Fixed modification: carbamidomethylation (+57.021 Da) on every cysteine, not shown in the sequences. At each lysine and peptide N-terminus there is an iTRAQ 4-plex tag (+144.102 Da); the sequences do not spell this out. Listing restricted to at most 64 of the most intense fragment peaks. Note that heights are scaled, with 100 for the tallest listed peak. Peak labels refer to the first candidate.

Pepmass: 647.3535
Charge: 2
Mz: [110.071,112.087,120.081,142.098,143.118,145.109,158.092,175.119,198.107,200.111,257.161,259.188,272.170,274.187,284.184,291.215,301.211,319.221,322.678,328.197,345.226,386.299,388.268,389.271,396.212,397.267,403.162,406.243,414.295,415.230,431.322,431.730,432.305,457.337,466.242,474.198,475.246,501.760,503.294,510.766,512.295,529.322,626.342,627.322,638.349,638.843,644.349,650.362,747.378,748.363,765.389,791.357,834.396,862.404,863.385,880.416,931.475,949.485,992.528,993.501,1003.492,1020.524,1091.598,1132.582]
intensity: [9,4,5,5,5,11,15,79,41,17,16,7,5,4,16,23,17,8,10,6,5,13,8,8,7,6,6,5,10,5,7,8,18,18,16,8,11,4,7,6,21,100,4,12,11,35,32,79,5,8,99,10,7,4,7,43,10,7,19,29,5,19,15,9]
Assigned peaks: 175.12: y1+, 274.19: y2+, 345.23: y3+, 503.29: y5+, 650.36: y6+, 765.39: y7+, 880.42: y8+, 993.50: y9+, 301.21: b1+, 414.30: b2+, 529.32: b3+, 644.35: b4+, 396.21: b5++, 431.73: b6++, 949.49: b7+, 475.25: b7++, 1020.52: b8+, 510.77: b8++, 158.09: y1-NH3+, 257.16: y2-NH3+, 328.20: y3-NH3+, 415.23: y4-NH3+, 747.38: y7-H2O+, 748.36: y7-NH3+, 862.40: y8-H2O+, 863.39: y8-NH3+, 397.27: b2-NH3+, 512.30: b3-NH3+, 626.34: b4-H2O+, 627.32: b4-NH3+, 931.48: b7-H2O+, 466.24: b7-H2O++, 1003.49: b8-NH3+, 501.76: b8-H2O++, 386.30: a2+, 992.53: a8+, 638.35: p-H2O++, 638.84: p-NH3++, 112.09: R-NH3 immonium, 120.08: F immonium, 145.11: intact tag
Best hit: RLN(+0.98)DFASAVR, 99%
Modifications: deamidation on N3; Chemical formula: C53[13C]3H92N17[15N]O17; Error: -2.7 ppm; Explained intensity: 75%; Bonds covered: 9 of 9; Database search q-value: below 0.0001; From protein: Cytochrome c oxidase subunit 5A, mitochondrial (Cox5a, P12787); Position in protein: 94-103; Species: Mus musculus; Measured neutral mass: 1292.692 Da

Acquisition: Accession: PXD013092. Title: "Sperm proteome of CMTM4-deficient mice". Sample species: Mus musculus. Sample conditions: material: sperm; itraq mix: Cmtm4 knockout and wild type. The digest was prepared with trypsin. Mass spectrometer used: Q Exactive.